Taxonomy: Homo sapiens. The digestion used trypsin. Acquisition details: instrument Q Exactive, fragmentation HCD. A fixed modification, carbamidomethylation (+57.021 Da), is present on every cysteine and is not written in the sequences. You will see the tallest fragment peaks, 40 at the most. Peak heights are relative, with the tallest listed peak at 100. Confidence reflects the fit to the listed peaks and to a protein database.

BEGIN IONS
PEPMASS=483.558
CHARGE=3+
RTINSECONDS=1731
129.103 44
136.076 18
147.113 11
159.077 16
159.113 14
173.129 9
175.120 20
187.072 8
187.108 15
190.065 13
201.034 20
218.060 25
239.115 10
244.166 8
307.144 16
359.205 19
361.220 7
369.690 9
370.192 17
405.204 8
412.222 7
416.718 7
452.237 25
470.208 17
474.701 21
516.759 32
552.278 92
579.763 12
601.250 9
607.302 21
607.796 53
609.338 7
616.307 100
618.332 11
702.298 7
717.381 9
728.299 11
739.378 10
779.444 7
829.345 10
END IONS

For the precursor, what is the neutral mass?
1447.652 Da, i.e. (m/z − 1.00728) × 3.

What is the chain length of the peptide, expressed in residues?
The peptide is 13 residues long.

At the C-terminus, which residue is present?
Arginine, symbol R.

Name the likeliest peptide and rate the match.
GCQAEADRAEVSR 99%

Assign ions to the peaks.
  159.08 int AD-CO
  159.11 int VS-CO
  175.12 y1+
  187.07 int AD
  187.11 int VS
  190.07 a2+
  218.06 b2+
  359.21 y6++
  361.22 y3+
  416.72 y7++
  452.24 y8++
  516.76 y9++
  552.28 y10++
  607.30 y11-H2O++
  607.80 y11-NH3++
  616.31 y11++